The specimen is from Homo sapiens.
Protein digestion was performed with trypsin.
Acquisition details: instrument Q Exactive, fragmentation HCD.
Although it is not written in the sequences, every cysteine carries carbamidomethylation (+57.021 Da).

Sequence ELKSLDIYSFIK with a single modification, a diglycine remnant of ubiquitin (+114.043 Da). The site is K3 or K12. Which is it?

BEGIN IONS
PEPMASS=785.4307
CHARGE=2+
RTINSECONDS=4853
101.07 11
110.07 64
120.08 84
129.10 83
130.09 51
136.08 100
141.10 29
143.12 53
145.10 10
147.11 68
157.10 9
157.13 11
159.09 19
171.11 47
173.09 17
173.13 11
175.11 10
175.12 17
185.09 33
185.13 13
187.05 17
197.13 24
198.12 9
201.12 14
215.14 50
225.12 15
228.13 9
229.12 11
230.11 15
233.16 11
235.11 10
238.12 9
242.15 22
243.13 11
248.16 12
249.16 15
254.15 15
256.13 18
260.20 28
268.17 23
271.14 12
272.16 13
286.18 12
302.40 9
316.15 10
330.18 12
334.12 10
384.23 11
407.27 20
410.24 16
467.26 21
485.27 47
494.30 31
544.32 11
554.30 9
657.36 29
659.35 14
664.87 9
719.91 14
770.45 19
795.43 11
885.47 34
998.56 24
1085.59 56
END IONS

The site is K3, that is, ELK(+114.04)SLDIYSFIK. Localization to K3 is in line with y1 at 147.11, b3 at 485.27 and y9 at 1085.59; localization to K12 is not.

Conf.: 0.99
Fragment ions:
y1 147.11
y2 260.20
y3 407.27
y4 494.30
y5 657.36
y6 770.45
y7 885.47
y8 998.56
y9 1085.59
b2 243.13
b3 485.27
y1-18 129.10
y1-17 130.09
b2-18 225.12
b3-18 467.26
b4-18 554.30
a2 215.14
int(SL-28) 173.13
int(SL) 201.12
int(LD) 229.12
int(SF) 235.11
int(SLD) 316.15
int(K(+114.04)S) 330.18
F immonium 120.08
Y immonium 136.08